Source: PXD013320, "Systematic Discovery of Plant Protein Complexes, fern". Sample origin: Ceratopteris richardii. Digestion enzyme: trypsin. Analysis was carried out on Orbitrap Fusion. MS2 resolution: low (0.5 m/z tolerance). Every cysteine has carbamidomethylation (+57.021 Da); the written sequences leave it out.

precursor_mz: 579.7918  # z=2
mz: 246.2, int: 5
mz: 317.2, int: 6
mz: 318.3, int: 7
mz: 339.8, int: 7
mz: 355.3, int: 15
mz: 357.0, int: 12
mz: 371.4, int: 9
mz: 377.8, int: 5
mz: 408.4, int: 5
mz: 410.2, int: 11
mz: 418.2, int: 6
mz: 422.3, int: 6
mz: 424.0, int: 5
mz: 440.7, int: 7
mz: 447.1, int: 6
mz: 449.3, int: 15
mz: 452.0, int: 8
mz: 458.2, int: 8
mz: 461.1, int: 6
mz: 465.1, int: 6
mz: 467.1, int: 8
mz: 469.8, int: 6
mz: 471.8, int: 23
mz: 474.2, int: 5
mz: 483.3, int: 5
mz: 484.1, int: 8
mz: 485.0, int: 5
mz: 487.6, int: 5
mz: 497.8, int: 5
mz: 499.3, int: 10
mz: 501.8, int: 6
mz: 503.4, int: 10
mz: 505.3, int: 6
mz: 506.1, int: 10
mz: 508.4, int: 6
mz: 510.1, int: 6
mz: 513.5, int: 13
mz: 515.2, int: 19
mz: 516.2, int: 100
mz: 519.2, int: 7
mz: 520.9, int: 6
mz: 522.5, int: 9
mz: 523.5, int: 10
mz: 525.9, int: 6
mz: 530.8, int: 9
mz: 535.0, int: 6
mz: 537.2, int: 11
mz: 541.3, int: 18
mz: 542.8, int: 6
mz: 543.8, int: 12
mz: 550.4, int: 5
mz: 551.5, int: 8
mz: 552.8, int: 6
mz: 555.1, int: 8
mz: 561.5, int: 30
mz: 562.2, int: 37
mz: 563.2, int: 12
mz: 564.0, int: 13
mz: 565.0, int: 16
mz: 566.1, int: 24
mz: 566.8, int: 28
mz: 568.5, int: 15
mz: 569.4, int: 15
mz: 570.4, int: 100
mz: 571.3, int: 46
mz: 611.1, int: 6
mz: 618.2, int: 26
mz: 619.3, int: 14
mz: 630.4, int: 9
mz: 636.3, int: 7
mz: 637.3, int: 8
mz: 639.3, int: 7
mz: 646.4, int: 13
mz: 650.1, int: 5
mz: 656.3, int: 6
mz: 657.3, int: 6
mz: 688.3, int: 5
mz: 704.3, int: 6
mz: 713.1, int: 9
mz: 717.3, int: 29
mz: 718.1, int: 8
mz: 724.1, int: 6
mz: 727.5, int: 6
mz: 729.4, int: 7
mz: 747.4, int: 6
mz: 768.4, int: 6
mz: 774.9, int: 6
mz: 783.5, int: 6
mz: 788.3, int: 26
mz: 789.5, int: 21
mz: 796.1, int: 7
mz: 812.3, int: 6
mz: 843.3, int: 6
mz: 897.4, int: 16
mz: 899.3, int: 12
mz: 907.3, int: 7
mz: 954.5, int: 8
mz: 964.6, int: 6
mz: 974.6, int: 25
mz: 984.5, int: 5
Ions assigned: 246.2 is y2 +AR, 317.2 is y3 +A, 503.4 is y5 +EG, 618.2 is y6 +D, 717.3 is y7 +V, 788.3 is y8 +A, 974.6 is y10 +GE, 523.5 is y11^2 +A, 371.4 is b4, 541.3 is b6 +AV, 656.3 is b7 +D, 984.5 is b11, 570.4 is prec-18^2, 619.3 is y6 13C
Possible sequences:
1) LAGEAVDEGAAR (confidence 0.99)
Chemical formula: C47H79N15O19 | Calculated monoisotopic mass: 1157.5677 Da | Error: +1.2 ppm | Explained intensity: 24% | Protein's organism: Ceratopteris richardii | Measured neutral mass: 1157.569 Da